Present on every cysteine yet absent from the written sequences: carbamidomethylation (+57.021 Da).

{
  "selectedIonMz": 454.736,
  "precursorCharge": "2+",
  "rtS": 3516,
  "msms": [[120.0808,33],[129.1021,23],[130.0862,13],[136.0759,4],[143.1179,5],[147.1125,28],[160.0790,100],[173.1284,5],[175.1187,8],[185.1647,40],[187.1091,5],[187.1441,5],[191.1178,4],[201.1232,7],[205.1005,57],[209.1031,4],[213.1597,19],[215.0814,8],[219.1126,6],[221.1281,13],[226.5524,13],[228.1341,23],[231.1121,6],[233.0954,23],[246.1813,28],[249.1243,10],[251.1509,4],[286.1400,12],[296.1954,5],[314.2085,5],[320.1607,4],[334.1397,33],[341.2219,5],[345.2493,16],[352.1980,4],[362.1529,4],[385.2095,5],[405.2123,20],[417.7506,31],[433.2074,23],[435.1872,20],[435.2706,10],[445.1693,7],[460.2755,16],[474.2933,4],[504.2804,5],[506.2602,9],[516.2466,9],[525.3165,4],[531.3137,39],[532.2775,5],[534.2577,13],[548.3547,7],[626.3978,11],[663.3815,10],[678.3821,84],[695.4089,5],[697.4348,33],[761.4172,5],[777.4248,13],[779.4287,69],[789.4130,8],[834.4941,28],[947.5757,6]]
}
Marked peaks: [(120.0808, "imm. F"), (175.1187, "y1"), (435.2706, "y3"), (548.3547, "y4"), (663.3815, "y5"), (777.4248, "y6")]
Sequences that fit:
  MNDIFLR, high, 90%
Modified residues: none
Calculated mass: 907.4586 Da
Explained intensity: 7%
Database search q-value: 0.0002
Measured neutral mass: 907.457 Da
Residues whose order the peaks leave open: F5-L6

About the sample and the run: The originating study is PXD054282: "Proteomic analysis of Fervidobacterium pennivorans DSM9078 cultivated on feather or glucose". Organism of origin: Fervidobacterium pennivorans DSM 9078. Experimental condition: strain: DSM 9078; genome: CP003260. Peptides were generated by digestion with trypsin. Instrument of acquisition: Orbitrap Exploris 480.